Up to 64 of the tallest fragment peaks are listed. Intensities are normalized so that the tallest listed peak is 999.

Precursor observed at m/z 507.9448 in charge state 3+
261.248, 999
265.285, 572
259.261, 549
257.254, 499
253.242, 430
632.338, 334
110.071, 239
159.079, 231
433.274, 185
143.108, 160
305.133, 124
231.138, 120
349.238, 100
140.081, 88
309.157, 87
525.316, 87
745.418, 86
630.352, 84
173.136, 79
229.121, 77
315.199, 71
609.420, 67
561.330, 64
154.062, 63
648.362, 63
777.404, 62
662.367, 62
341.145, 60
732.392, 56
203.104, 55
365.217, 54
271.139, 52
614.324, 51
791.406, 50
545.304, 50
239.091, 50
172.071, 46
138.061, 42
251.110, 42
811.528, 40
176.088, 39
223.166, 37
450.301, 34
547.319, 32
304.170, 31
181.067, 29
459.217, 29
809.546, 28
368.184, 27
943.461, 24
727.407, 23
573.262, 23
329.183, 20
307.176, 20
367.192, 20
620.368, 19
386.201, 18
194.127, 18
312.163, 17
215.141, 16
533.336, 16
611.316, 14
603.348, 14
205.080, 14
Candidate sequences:
  [TMTpro]-QQSEISAAVER	near certain
Modified residues: a TMTpro tag on the N-terminus
Theoretical neutral mass: 1520.8119 Da
Precursor error: +0.4 ppm
Share of listed intensity explained: 17%
Backbone bonds with an ion: 6 of 10
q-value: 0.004
Measured neutral mass: 1520.813 Da
Fragment matches:
261.248, 999 none
265.285, 572 none
259.261, 549 none
257.254, 499 none
253.242, 430 none
632.338, 334 y6
110.071, 239 none
159.079, 231 none
433.274, 185 b1
143.108, 160 none
305.133, 124 none
231.138, 120 none
349.238, 100 none
140.081, 88 none
309.157, 87 none
525.316, 87 none
745.418, 86 y7
630.352, 84 b3-H2O
173.136, 79 none
229.121, 77 y4-NH3++
315.199, 71 none
609.420, 67 none
561.330, 64 b2
154.062, 63 none
648.362, 63 b3
777.404, 62 b4
662.367, 62 none
341.145, 60 none
732.392, 56 none
203.104, 55 none
365.217, 54 none
271.139, 52 none
614.324, 51 y6-H2O
791.406, 50 none
545.304, 50 y5
239.091, 50 none
172.071, 46 none
138.061, 42 none
251.110, 42 none
811.528, 40 none
176.088, 39 none
223.166, 37 none
450.301, 34 none
547.319, 32 none
304.170, 31 none
181.067, 29 none
459.217, 29 none
809.546, 28 none
368.184, 27 none
943.461, 24 none
727.407, 23 y7-H2O
573.262, 23 none
329.183, 20 none
307.176, 20 none
367.192, 20 none
620.368, 19 a3
386.201, 18 y3-NH3
194.127, 18 none
312.163, 17 none
215.141, 16 none
533.336, 16 a2
611.316, 14 none
603.348, 14 none
205.080, 14 none

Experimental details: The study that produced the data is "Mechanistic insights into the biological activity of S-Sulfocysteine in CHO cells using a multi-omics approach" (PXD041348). Organism of origin: Cricetulus griseus. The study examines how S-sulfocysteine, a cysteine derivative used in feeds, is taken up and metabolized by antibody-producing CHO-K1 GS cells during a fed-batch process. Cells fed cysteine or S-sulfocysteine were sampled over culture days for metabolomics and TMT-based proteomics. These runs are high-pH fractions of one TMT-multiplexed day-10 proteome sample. The protein sample was treated with trypsin for digestion. MS instrument: timsTOF Pro.